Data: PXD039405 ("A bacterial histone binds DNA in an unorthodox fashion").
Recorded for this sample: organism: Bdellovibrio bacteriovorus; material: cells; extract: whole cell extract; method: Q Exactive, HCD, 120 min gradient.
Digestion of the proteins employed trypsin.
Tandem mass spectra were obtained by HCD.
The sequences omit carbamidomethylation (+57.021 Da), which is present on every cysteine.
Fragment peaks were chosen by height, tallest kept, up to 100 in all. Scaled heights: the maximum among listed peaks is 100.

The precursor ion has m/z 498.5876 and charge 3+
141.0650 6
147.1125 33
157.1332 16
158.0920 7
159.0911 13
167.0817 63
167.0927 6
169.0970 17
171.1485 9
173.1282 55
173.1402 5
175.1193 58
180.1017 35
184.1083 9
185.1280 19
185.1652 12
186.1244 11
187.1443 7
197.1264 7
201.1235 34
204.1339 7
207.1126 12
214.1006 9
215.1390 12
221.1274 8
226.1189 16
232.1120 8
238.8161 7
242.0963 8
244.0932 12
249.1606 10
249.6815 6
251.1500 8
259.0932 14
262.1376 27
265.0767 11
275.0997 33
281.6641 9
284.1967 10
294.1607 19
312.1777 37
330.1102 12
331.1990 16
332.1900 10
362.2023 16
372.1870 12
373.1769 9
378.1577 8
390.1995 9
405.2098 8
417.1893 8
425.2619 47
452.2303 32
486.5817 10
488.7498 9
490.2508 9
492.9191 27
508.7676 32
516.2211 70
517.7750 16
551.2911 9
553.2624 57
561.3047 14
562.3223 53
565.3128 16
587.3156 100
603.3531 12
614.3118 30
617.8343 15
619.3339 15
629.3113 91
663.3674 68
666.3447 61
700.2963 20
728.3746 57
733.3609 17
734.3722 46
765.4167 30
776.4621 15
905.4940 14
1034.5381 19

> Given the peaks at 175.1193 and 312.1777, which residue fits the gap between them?
The residue mass of histidine (H) is 137.0589, which matches the gap of 137.0584.

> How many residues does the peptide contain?
Residues: 12.

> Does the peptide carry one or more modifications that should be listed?
No modifications to list.

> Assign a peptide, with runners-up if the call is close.
QMSLEELTHLHR (confident)

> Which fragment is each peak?
y1 (175.1193); y2 (312.1777); y3 (425.2619); y4 (562.3223); y4^2+ (281.6641); y5 (663.3674); y5^2+ (332.1900); y6 (776.4621); y7 (905.4940); y8 (1034.5381); y8^2+ (517.7750); y10^2+ (617.8343); y1-17 (158.0920); y8-18^2+ (508.7676); y9-18^2+ (565.3128); b2-18 (242.0963); b3-17 (330.1102); b6-18 (700.2963); a2 (232.1120); precursor-17^3+ (492.9191)

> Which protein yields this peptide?
Geranyl transferase (B9G79_17325, A0A1Z3NCL2, Bdellovibrio bacteriovorus), residues 174 to 185.

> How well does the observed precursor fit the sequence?
Computed m/z 498.5892, giving -3.1 ppm error.